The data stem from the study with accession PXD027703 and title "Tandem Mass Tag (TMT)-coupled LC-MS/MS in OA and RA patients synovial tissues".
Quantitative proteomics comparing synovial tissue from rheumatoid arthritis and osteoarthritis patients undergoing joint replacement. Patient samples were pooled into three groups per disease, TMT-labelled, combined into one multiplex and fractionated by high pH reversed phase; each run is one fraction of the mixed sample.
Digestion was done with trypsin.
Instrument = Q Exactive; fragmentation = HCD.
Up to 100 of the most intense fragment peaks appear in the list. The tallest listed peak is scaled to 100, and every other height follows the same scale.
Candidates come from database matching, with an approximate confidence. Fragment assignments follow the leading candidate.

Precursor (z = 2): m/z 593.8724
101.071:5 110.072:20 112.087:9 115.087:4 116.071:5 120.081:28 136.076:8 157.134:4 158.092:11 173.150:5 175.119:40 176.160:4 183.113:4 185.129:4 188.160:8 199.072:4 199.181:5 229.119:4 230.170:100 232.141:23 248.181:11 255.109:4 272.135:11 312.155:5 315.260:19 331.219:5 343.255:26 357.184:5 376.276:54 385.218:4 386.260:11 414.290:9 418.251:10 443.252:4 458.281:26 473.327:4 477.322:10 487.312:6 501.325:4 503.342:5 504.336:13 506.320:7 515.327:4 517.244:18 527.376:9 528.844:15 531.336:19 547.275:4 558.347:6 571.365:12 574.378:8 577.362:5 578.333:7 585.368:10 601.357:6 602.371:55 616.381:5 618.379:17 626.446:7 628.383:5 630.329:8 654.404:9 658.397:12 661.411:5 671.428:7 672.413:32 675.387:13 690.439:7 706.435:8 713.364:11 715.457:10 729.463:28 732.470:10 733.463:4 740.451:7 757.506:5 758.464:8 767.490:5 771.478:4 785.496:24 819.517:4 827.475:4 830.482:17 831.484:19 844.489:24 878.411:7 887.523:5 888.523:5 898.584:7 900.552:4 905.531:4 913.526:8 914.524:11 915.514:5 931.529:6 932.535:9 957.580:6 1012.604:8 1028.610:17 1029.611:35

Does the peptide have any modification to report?
Yes, record a TMT 6/10/11-plex tag on the N-terminus.

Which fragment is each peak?
175.119 → y1 +R
515.327 → y4 +LLN
616.381 → y5 +T
729.463 → y6 +L
844.489 → y7 +D
343.255 → b1 +(tmt)-I
458.281 → b2 +D
571.365 → b3 +L
672.413 → b4 +T
785.496 → b5 +L
898.584 → b6 +L
158.092 → y1-NH3
272.135 → y2-NH3
385.218 → y3-NH3
654.404 → b4-H2O
767.490 → b5-H2O
315.260 → a1
757.506 → a5
443.252 → internal DLTL
112.087 → Imm-R-NH3
230.170 → cleaved tag

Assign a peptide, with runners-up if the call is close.
(tmt)-IDLTLLNR, 0.99

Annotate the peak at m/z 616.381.
The annotation at m/z 616.381 is y5, which stands for the last 5 residues (TLLNR), charge 1+.

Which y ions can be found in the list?
y1, y4, y5, y6 and y7.